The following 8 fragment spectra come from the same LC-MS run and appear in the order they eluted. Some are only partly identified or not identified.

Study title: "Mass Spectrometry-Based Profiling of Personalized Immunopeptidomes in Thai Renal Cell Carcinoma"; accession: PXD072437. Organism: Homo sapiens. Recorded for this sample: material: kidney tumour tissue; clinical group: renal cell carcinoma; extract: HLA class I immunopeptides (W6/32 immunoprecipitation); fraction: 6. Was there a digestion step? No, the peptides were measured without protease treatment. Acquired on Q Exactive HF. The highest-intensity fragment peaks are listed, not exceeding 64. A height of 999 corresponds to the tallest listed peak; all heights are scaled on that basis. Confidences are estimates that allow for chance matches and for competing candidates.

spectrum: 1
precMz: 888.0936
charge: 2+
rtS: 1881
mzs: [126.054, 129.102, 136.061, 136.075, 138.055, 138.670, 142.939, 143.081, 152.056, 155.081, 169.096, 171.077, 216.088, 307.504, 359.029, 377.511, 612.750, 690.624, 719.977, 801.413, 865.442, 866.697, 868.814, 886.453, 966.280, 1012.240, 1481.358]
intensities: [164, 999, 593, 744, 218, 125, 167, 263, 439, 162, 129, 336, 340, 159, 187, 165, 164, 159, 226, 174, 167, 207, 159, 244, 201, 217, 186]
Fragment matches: no assignments
Assignment: none found

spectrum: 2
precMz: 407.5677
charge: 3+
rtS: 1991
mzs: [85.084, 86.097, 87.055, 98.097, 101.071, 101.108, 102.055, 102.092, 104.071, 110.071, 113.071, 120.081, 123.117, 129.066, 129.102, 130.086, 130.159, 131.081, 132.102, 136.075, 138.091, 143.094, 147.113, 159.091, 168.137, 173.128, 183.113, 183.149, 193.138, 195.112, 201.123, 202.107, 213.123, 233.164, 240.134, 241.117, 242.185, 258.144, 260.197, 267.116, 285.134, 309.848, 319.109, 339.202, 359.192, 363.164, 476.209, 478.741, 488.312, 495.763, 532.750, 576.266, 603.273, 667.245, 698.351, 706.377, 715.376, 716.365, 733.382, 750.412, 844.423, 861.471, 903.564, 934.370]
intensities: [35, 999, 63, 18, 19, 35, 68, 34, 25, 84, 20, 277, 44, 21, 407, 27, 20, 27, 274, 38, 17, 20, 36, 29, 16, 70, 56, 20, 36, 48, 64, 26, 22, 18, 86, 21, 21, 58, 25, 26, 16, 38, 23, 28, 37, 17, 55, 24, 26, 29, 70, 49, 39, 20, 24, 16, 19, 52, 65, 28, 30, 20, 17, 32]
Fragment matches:
132.102: y1 +L
488.312: y4 +KEV
258.144: b2 +KE
359.192: b3 +T
733.382: b6 +FNL
861.471: b7 +K
495.763: b8²⁺ +E
240.134: b2-H2O
241.117: b2-NH3
603.273: b5-NH3
715.376: b6-H2O
716.365: b6-NH3
101.108: a1
242.185: internal LK
363.164: internal TFN
86.097: L/I immonium
87.055: N immonium
102.055: E immonium
120.081: F immonium
Assignment: KETFNLKEVL
Reliability: very likely

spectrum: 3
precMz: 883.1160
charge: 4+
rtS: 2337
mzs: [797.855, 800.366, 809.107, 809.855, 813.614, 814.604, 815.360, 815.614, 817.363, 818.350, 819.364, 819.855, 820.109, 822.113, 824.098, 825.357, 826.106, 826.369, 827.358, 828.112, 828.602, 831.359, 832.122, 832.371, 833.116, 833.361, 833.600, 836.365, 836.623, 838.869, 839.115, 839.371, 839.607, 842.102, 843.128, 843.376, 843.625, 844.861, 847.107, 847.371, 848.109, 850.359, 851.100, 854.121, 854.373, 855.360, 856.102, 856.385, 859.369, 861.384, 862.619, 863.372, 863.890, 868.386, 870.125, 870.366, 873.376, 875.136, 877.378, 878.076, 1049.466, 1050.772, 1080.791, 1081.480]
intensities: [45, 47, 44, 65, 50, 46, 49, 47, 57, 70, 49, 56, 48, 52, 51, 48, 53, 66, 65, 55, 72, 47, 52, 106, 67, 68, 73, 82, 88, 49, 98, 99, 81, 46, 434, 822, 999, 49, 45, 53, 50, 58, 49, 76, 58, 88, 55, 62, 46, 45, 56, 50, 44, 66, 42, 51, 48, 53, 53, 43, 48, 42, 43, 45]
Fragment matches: no assignments
Assignment: not identified

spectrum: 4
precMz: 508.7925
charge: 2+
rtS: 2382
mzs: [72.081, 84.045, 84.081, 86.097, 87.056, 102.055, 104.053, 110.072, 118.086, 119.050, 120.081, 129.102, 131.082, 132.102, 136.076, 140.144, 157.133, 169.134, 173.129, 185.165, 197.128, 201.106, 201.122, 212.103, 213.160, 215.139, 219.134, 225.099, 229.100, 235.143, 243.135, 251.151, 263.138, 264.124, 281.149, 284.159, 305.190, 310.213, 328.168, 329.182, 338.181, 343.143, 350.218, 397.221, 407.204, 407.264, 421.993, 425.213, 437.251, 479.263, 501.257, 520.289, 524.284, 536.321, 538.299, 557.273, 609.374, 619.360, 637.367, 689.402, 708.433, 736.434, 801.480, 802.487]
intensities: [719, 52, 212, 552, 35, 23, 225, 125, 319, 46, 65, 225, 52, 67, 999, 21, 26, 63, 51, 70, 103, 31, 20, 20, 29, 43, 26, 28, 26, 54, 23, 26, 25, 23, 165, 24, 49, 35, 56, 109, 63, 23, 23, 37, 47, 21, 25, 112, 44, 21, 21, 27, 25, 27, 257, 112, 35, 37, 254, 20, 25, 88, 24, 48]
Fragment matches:
118.086: y1 +V
281.149: y2 +Y
201.122: b2 +SL
425.213: b4 +SH
538.299: b5 +L
637.367: b6 +V
736.434: b7 +V
263.138: y2-H2O
407.204: b4-H2O
520.289: b5-H2O
619.360: b6-H2O
173.129: a2
397.221: a4
609.374: a6
185.165: internal LV-CO
213.160: internal LV
225.099: internal SH
251.151: internal HL
338.181: internal LSH
350.218: internal HLV
437.251: internal SHLV
72.081: V immonium
86.097: L/I immonium
110.072: H immonium
136.076: Y immonium
Assignment: SLSHLVVYV
Reliability: very likely

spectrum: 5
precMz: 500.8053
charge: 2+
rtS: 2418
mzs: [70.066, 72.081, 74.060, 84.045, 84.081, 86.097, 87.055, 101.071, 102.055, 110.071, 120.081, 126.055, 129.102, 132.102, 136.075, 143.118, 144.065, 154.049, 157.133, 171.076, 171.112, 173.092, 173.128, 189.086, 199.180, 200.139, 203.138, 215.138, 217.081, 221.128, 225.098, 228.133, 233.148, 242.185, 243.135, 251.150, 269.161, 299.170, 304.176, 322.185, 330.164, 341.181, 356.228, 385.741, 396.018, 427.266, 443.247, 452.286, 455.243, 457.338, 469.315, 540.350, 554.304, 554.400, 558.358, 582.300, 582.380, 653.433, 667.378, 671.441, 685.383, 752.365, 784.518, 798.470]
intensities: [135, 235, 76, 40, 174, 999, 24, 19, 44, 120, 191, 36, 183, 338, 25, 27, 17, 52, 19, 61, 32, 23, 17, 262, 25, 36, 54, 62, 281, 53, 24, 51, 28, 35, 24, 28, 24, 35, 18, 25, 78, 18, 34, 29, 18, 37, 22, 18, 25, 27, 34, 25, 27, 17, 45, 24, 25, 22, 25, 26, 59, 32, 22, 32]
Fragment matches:
132.102: y1 +L
203.138: y2 +A
558.358: y5 +KNL
671.441: y6 +L
784.518: y7 +I
217.081: b2 +SE
330.164: b3 +I
443.247: b4 +L
685.383: b6 +KN
798.470: b7 +L
667.378: b6-H2O
189.086: a2
200.139: internal NL-CO
228.133: internal NL
242.185: internal LK
299.170: internal NLA
356.228: internal LKN
427.266: internal KNLA
84.045: E-H2O immonium
84.081: K-NH3 immonium
86.097: L/I immonium
87.055: N immonium
102.055: E immonium
Assignment: SEILKNLAL
Reliability: near certain

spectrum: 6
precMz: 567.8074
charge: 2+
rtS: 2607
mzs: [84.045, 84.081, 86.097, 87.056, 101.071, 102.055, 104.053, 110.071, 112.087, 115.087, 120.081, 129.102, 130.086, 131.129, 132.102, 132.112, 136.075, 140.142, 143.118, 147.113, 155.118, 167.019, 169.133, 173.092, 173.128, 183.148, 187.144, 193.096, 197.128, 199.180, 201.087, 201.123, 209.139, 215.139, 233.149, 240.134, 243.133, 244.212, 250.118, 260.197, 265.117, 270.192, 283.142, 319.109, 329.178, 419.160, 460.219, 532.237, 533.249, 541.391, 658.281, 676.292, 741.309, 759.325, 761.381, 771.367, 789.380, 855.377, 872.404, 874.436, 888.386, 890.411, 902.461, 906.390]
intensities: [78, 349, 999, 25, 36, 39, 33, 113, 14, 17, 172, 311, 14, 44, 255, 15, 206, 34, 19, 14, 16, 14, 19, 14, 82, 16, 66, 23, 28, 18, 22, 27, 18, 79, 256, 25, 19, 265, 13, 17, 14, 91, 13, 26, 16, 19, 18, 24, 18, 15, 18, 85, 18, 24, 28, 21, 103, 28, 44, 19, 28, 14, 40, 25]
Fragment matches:
132.102: y1 +L
233.149: y2 +T
329.178: b3 +KEA
460.219: b4 +M
676.292: b6 +TD
789.380: b7 +I
902.461: b8 +I
215.139: y2-H2O
240.134: b2-H2O
658.281: b6-H2O
771.367: b7-H2O
761.381: a7
173.092: internal EA-CO
201.087: internal EA
419.160: internal AMTD
84.045: E-H2O immonium
84.081: K-NH3 immonium
86.097: L/I immonium
102.055: E immonium
104.053: M immonium
Assignment: KEAMTDIITL
Reliability: near certain

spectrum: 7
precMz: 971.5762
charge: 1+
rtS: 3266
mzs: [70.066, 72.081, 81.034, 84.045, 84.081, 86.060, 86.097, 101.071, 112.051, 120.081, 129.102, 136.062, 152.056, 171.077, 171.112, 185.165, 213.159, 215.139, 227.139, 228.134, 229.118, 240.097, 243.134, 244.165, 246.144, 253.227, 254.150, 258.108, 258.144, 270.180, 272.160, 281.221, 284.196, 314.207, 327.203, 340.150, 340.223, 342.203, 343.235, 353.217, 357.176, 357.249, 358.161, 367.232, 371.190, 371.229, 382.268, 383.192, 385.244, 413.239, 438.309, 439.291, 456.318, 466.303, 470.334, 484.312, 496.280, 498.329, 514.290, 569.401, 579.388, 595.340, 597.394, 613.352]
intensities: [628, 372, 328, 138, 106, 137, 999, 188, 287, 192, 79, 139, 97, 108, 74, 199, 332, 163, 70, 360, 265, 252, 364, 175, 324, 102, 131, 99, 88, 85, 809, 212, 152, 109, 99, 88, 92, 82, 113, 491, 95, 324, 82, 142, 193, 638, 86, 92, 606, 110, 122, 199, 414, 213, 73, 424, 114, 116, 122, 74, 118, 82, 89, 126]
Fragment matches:
246.144: y2 +QV
213.159: b2 +VL
314.207: b3 +T
371.229: b4 +G
484.312: b5 +I
597.394: b6 +L
228.134: y2-H2O
357.176: y3-H2O
353.217: b4-H2O
466.303: b5-H2O
579.388: b6-H2O
185.165: a2
343.235: a4
456.318: a5
569.401: a6
254.150: internal LTG-H2O
272.160: internal LTG
284.196: internal GIL
371.190: internal LEQ
385.244: internal LTGI
413.239: internal GILE
72.081: V immonium
84.045: E-H2O immonium
86.097: L/I immonium
101.071: Q immonium
Assignment: VLTGILEQV
Reliability: likely
Competing matches: VLATVLELN (long shot)
More than one peptide fits the precursor and some of the fragments.

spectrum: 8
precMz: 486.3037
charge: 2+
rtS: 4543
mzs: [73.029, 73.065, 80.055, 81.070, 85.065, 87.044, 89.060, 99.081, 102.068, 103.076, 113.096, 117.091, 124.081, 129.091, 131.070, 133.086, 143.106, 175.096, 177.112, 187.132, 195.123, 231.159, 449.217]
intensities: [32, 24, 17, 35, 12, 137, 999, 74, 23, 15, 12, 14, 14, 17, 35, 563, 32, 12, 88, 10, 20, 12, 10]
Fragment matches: no assignments
Assignment: not identified